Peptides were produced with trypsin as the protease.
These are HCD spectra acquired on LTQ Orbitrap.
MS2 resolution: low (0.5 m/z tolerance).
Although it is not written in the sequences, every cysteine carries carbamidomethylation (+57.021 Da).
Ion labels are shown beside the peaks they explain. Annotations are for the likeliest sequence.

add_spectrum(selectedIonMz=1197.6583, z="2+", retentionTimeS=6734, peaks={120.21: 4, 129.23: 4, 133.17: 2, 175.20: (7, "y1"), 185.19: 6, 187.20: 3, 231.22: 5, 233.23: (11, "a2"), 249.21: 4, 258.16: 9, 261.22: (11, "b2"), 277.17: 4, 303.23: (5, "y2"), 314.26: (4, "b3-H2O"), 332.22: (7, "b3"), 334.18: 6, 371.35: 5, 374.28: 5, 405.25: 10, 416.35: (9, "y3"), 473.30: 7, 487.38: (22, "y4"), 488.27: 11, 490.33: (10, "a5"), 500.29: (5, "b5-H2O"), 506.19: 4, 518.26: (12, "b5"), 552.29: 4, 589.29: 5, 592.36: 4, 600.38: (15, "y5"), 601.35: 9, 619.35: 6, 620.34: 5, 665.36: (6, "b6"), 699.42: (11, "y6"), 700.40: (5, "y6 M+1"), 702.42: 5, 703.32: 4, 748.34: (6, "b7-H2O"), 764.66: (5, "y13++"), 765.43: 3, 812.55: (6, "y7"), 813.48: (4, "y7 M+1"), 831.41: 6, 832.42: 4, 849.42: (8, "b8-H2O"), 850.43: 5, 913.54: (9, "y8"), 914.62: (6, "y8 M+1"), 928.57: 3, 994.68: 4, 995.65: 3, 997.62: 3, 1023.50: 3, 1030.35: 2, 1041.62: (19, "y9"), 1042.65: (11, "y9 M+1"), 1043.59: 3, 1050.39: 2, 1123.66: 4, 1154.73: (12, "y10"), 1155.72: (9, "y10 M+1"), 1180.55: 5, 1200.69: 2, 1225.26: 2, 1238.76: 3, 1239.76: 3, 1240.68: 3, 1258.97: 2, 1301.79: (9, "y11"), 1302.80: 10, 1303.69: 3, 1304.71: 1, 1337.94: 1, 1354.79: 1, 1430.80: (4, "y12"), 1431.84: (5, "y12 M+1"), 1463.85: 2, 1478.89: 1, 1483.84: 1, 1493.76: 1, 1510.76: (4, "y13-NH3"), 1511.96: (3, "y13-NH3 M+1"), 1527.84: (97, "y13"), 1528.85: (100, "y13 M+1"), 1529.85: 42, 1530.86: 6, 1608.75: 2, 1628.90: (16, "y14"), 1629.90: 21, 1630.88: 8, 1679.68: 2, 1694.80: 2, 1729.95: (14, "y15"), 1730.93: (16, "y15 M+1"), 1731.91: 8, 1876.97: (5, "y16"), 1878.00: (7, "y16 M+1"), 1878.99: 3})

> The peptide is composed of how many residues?
The peptide has 21 residues.

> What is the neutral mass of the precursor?
A neutral mass of 2393.302 Da follows from (m/z − 1.00728) × 2.

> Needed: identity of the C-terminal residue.
R, that is, arginine.

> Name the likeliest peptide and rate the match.
FLAGEFTTPEFIQTLVIALQR (confidence 99%)

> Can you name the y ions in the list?
y1, y2, y3, y4, y5, y6, y7, y8, y9, y10, y11, y12, y13, y14, y15 and y16.

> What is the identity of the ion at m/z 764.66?
m/z 764.66 corresponds to y13++, i.e. the last 13 residues (PEFIQTLVIALQR), charge 2+.

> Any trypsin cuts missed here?
No missed sites.

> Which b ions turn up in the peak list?
b2, b3, b5 and b6.